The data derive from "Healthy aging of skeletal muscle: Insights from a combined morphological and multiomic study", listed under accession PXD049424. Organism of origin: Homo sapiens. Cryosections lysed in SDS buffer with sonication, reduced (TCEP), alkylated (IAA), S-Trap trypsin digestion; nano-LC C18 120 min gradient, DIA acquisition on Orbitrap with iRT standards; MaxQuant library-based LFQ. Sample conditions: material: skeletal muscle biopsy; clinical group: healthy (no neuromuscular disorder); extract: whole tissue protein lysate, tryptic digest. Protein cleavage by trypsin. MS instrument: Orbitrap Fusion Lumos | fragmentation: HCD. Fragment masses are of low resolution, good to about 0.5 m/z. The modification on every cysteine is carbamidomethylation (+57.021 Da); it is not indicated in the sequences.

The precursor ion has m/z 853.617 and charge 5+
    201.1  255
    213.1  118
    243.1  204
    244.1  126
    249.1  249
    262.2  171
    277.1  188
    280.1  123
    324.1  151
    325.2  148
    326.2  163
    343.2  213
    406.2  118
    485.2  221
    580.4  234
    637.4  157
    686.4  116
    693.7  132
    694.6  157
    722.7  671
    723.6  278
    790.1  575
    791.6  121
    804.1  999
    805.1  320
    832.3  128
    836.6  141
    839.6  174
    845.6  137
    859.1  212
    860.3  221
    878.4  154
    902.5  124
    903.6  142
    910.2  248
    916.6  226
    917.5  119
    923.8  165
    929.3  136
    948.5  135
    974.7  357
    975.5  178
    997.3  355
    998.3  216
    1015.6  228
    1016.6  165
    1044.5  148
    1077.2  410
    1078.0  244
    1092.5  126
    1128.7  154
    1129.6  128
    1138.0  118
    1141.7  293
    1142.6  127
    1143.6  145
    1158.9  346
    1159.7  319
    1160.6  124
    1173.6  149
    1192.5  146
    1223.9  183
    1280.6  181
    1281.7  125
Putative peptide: WRPPDHIGAAGLDGYVLEYCFEGTEDWIVANKDLIDK selected as M+1 - 85%
Mods: only the fixed ones; Elemental formula: C194H284N48O59S; Intensity explained: 41%; Bond coverage: 15 of 36; Measured neutral mass: 4263.049 Da (M+1 peak)
Interpreted peaks: 804.1 [b15++]; 722.7 [b14++]; 1077.2 [y18++]; 974.7 [b18++]; 997.3 [y17++]; 1158.9 [y19++]; 910.2 [b17++]; 1015.6 [y9]; 916.6 [y8]; 343.2 [b2]; 859.1 [y15++]; 262.2 [y2]; 923.8 [y16++]; 1016.6 [y9 isotope]; 326.2 [b2-NH3]; 1128.7 [y10]; 845.6 [y7]; 1129.6 [y10 isotope]; 902.5 [b7]; 917.5 [y8 isotope]